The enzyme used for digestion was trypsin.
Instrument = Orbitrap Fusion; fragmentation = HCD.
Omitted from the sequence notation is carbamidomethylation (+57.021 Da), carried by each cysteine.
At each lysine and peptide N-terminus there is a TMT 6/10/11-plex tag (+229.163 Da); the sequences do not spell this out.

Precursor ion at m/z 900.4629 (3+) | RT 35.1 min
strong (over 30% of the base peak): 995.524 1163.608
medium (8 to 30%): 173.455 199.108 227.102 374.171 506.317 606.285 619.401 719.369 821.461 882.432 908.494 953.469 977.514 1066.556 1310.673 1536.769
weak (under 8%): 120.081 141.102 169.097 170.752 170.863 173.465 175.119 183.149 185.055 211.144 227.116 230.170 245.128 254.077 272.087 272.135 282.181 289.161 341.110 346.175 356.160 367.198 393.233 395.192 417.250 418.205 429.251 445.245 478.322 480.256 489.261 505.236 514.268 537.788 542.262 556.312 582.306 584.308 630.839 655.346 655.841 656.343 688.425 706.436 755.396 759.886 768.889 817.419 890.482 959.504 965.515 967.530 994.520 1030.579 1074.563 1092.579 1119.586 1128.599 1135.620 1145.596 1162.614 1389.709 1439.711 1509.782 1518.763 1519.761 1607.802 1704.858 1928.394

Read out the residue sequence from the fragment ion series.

The precursor appears at m/z 900.4629 with charge 3+; its neutral mass is 2698.367 Da.

Start at 19.018 (water plus a proton) and follow the y series from the C-terminus:
y1 175.119: +156.101 = R
y2 289.161: +114.042 = N
y3 418.205: +129.044 = E
y4 505.236: +87.031 = S
y5 606.285: +101.049 = T
y6 719.369: +113.084 = L/I
y7 882.432: +163.063 = Y
y8 953.469: +71.037 = A
y9 1066.556: +113.087 = L/I
y11 1310.673: +244.117 = possibly F + P, or L/I + M (order not shown)
y12 1439.711: +129.038 = E
y14 1607.802: +168.091 = possibly A + P (order not shown)
y15 1704.858: +97.056 = P
Last y -> MH+ (whole peptide): 994.52 = a gap (residues unknown)

The b series goes from the N-terminus, and its starting value is a proton (1.007):
b1 393.233: +392.226 = Y with the terminal +229.16
b2 506.317: +113.084 = L/I
b3 619.401: +113.084 = L/I
b4 706.436: +87.035 = S
b5 821.461: +115.025 = D
b6 908.494: +87.033 = S
b7 995.524: +87.030 = S
b8 1092.579: +97.055 = P
b9 1163.608: +71.029 = A
b11 1389.709: +226.101 = possibly E + P (order not shown)
b12 1536.769: +147.060 = F

Given the precursor mass, the b ion at 1163.608 and the y ion at 1439.711 break bonds that are 97.06 apart: P
Given the precursor mass, the b ion at 1536.769 and the y ion at 1066.556 break bonds that are 97.06 apart: P

The spectrum is assigned to YILSDSSPAPEFPLAYLTSENR, calculated mass 2698.369 Da. The steps do not tell L from I, so the letters chosen there are not shown by the ladders.

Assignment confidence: firm
Assignments: 175.119 (y(1)) | 289.161 (y(2)) | 418.205 (y(3)) | 505.236 (y(4)) | 606.285 (y(5)) | 719.369 (y(6)) | 882.432 (y(7)) | 953.469 (y(8)) | 1066.556 (y(9)) | 582.306 (y(10)^2) | 1310.673 (y(11)) | 655.841 (y(11)^2) | 1439.711 (y(12)) | 768.889 (y(13)^2) | 1607.802 (y(14)) | 1704.858 (y(15)) | 393.233 (b(1)) | 506.317 (b(2)) | 619.401 (b(3)) | 706.436 (b(4)) | 821.461 (b(5)) | 908.494 (b(6)) | 995.524 (b(7)) | 1092.579 (b(8)) | 1163.608 (b(9)) | 1389.709 (b(11)) | 1536.769 (b(12)) | 272.135 (y(2)-NH3) | 759.886 (y(13)-H2O^2) | 688.425 (b(4)-H2O) | 890.482 (b(6)-H2O) | 977.514 (b(7)-H2O) | 1074.563 (b(8)-H2O) | 1145.596 (b(9)-H2O) | 1518.763 (b(12)-H2O) | 478.322 (a(2)) | 967.530 (a(7)) | 1135.620 (a(9)) | 141.102 (internal-PA-CO) | 169.097 (internal-PA) | 183.149 (internal-PL-CO) | 199.108 (internal-PE-CO) | 211.144 (internal-PL) | 227.102 (internal-PE) | 245.128 (internal-FP) | 282.181 (internal-PLA) | 356.160 (internal-PEF-H2O) | 374.171 (internal-PEF) | 395.192 (internal-PAPE) | 429.251 (internal-FPLA) | 445.245 (internal-PLAY) | 542.262 (internal-PAPEF) | 584.308 (internal-PEFPL) | 655.346 (internal-PEFPLA) | 120.081 (Imm-F) | 230.170 (intact tag) | 656.343 (y(11)^2 isotope) | 1519.761 (b(12)-H2O isotope)